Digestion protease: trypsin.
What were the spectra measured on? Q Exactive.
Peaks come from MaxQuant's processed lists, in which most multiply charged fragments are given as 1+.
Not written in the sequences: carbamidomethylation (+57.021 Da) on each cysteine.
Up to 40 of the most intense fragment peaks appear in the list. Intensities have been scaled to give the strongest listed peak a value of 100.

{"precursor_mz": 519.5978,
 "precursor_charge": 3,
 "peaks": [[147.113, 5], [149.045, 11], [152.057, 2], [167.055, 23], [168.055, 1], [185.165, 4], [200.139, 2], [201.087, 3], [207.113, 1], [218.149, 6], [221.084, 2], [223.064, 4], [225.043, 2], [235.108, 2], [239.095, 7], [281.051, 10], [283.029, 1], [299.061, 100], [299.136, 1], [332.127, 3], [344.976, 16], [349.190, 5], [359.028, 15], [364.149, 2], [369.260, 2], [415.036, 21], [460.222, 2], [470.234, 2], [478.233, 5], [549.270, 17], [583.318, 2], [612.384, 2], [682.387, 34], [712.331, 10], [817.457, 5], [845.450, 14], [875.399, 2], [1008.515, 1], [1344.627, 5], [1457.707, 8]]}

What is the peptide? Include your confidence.
VLRPTDYYAEMAK (prob. 0.99)

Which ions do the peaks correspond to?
{"682.387": "b6", "549.270": "y5", "845.450": "b7", "712.331": "y6", "1457.707": "y12", "218.149": "y2", "349.190": "y3", "147.113": "y1", "1344.627": "y11", "478.233": "y4", "817.457": "a7", "185.165": "a2", "332.127": "int. AEM", "369.260": "b3", "470.234": "int. RPTD", "364.149": "int. YAE", "875.399": "y7", "460.222": "y4-H2O", "200.139": "y2-H2O", "1008.515": "b8"}

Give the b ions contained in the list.
b3, b6, b7 and b8.

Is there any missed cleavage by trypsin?
There are none.

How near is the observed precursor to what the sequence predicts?
theoretical_mz=519.5974; error=+0.7 ppm.

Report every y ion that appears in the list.
y1, y2, y3, y4, y5, y6, y7, y11 and y12.